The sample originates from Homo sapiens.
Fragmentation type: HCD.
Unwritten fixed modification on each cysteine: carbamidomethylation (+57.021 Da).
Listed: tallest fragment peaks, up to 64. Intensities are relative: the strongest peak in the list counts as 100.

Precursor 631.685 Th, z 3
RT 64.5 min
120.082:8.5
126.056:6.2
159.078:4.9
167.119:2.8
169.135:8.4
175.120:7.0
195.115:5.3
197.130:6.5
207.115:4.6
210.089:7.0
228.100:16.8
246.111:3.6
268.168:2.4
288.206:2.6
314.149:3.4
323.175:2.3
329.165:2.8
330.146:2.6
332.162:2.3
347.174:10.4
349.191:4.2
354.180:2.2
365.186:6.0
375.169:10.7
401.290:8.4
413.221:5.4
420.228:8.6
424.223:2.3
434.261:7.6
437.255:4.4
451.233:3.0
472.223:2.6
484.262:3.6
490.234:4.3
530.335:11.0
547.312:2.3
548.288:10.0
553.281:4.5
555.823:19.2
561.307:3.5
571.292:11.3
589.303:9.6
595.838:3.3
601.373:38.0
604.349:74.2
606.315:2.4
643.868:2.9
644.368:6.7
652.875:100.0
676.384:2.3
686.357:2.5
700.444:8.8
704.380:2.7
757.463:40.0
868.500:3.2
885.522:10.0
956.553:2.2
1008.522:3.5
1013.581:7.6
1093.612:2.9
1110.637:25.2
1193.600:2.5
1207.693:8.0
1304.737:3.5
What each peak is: 120.08 = F immonium | 159.08 = b2 | 167.12 = internal PP-CO | 169.14 = internal PV-CO | 175.12 = y1 | 195.12 = internal PP | 197.13 = internal PV | 228.10 = b3-H2O | 246.11 = b3 | 288.21 = y2 | 314.15 = internal GAQG | 323.18 = internal PPGA | 332.16 = internal SFP | 349.19 = internal PPPG | 354.18 = internal PGAQ | 375.17 = b4-H2O | 401.29 = y3 | 420.23 = internal PPPGA | 434.26 = y8-H2O++ | 451.23 = internal PPGAQ | 472.22 = b5-H2O | 490.23 = b5 | 530.34 = y4 | 547.31 = y11-NH3++ | 548.29 = internal PPPGAQ | 555.82 = y11++ | 561.31 = a6 | 571.29 = b6-H2O | 589.30 = b6 | 595.84 = y12-NH3++ | 601.37 = y5 | 604.35 = y12++ | 643.87 = y13-H2O++ | 644.37 = y13-NH3++ | 652.88 = y13++ | 686.36 = b7 | 700.44 = y6 | 757.46 = y7 | 868.50 = y8-NH3 | 885.52 = y8 | 956.55 = y9 | 1008.52 = b11 | 1013.58 = y10 | 1093.61 = y11-NH3 | 1110.64 = y11 | 1193.60 = b13 | 1207.69 = y12 | 1304.74 = y13
Putative IDs: {"ASSFPVPPPGAQGVAELLR": "99%"}
Mods: none; Monoisotopic mass: 1892.0156 Da; Explained intensity: 89%; Cleavages seen: 16 of 18; Organism: Homo sapiens; Residues whose order the peaks leave open: A1-S2, F4-P5